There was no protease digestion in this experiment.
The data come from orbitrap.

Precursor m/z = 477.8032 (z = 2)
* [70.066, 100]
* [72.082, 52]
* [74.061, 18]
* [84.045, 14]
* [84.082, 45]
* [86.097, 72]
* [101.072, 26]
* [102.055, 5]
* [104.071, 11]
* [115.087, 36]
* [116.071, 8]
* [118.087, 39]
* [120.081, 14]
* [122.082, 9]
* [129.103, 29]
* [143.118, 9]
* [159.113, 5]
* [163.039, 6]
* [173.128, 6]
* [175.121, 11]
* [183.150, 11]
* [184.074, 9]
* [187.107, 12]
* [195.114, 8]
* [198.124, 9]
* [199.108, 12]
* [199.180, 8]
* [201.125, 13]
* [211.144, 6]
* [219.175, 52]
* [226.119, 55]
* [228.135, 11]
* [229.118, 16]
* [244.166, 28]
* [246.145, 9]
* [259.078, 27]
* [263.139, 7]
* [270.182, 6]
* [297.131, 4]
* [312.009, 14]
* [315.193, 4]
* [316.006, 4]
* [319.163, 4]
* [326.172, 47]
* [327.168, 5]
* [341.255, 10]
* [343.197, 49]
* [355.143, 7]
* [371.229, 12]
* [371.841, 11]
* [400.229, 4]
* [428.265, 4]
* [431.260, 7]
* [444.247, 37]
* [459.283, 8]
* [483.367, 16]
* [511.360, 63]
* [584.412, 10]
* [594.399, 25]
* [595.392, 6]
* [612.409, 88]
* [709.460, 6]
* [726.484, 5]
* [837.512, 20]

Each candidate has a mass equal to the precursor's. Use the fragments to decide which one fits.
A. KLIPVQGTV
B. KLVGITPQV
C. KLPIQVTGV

Answer B: KLVGITPQV.

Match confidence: secure, 99%
Matched peaks: y1 +V at 118.087 | y2 +Q at 246.145 | y3 +P at 343.197 | y4 +T at 444.247 | b3 +KLV at 341.255 | b5 +GI at 511.360 | b6 +T at 612.409 | b7 +P at 709.460 | b8 +Q at 837.512 | y2-H2O at 228.135 | y2-NH3 at 229.118 | y3-NH3 at 326.172 | b6-H2O at 594.399 | a5 at 483.367 | a6 at 584.412 | int. PQ-CO at 198.124 | int. TP at 199.108 | int. PQ at 226.119 | int. LVG at 270.182 | int. TPQ at 327.168 | int. VGIT at 371.229 | Imm-P at 70.066 | Imm-V at 72.082 | Imm-T at 74.061 | Imm-Q-NH3 at 84.045 | Imm-K-NH3 at 84.082 | Imm-L/I at 86.097 | Imm-Q at 101.072